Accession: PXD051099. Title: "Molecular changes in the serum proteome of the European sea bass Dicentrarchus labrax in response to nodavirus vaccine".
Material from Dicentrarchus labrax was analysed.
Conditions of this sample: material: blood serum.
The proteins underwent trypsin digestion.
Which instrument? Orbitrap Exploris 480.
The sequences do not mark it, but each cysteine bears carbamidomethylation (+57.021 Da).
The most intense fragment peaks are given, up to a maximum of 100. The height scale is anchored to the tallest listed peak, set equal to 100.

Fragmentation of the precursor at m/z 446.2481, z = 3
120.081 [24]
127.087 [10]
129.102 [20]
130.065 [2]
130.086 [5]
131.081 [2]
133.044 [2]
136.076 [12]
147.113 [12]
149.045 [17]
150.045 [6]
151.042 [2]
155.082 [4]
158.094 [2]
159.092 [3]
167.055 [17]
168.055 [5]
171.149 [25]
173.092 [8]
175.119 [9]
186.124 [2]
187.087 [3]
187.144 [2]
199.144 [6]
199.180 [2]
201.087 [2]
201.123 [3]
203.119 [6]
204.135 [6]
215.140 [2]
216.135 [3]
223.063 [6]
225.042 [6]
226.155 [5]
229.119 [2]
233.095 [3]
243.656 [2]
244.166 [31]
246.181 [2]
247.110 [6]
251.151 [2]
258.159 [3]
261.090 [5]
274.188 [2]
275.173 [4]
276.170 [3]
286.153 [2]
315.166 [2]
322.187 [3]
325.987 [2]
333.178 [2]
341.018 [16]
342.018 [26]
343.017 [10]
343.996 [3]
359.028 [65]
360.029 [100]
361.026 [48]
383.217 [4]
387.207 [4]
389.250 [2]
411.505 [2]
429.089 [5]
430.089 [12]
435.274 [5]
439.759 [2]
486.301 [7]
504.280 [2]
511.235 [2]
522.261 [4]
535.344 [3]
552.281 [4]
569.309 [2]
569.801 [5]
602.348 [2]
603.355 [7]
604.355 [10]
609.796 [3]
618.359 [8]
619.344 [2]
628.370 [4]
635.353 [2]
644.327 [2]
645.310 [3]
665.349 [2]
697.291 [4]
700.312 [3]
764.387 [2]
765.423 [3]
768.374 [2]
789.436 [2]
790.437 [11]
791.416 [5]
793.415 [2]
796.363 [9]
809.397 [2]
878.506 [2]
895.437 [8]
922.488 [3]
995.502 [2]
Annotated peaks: 129.102 y1-H2O, 130.086 y1-NH3, 147.113 y1, 171.149 a2, 199.144 b2, 226.155 y2-H2O, 244.166 y2, 383.217 y7++, 439.759 y8++, 504.280 y9++, 569.801 y10++, 628.370 y6, 765.423 y7, 878.506 y8, 895.437 b8
Rank 1: VVMELHADVVPK (confidence 90%)
Modifications: none; Error: +0.3 ppm; Bond coverage: 8 of 11; Species: Dicentrarchus labrax